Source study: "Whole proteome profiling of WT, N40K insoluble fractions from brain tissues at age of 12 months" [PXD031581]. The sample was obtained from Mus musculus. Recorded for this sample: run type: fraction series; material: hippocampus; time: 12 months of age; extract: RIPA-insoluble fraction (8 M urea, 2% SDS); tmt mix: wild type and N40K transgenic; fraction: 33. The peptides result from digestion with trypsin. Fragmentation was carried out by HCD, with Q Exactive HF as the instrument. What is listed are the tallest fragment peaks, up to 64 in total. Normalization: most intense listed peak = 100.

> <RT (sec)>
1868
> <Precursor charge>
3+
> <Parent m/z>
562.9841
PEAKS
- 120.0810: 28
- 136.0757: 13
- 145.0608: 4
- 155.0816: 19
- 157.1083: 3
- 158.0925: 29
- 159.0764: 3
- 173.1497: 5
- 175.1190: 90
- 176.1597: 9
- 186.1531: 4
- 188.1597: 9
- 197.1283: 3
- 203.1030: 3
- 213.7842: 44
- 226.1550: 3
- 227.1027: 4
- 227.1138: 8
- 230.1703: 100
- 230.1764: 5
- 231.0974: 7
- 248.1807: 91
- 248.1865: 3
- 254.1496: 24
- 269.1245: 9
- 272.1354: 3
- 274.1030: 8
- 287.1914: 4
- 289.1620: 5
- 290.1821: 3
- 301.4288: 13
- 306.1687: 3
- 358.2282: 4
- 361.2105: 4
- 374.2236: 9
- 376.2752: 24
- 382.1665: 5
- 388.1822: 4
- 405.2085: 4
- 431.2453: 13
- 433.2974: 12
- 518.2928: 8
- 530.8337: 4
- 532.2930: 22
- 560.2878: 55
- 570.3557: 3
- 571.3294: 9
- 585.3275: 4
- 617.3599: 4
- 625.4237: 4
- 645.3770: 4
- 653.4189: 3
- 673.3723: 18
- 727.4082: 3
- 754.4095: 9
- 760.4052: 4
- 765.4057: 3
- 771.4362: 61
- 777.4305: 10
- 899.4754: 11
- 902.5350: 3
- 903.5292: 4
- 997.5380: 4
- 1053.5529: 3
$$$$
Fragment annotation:
m/z 157.1083: y1-H2O
m/z 158.0925: y1-NH3
m/z 175.1190: y1
m/z 230.1703: intact tag
m/z 254.1496: internal PGV
m/z 274.1030: internal SGE
m/z 287.1914: b1
m/z 374.2236: b2
m/z 388.1822: y3-NH3
m/z 405.2085: y3
m/z 431.2453: b3
m/z 518.2928: y4
m/z 532.2930: a4
m/z 560.2878: b4
m/z 585.3275: b10++
m/z 617.3599: y5
m/z 645.3770: a5
m/z 673.3723: b5
m/z 754.4095: y7-NH3
m/z 760.4052: b6
m/z 771.4362: y7
m/z 899.4754: b7-NH3
m/z 997.5380: y9-NH3
m/z 1053.5529: b9-NH3
Possible sequences:
* [+229.1629]-GSGELSRPGVLTER | almost certain, 99%
Molecular formula: C68[13C]4H124N21[15N]O24 | Precursor mass error: +2.4 ppm | Explained intensity: 56% | Cleavages seen: 11 of 13 | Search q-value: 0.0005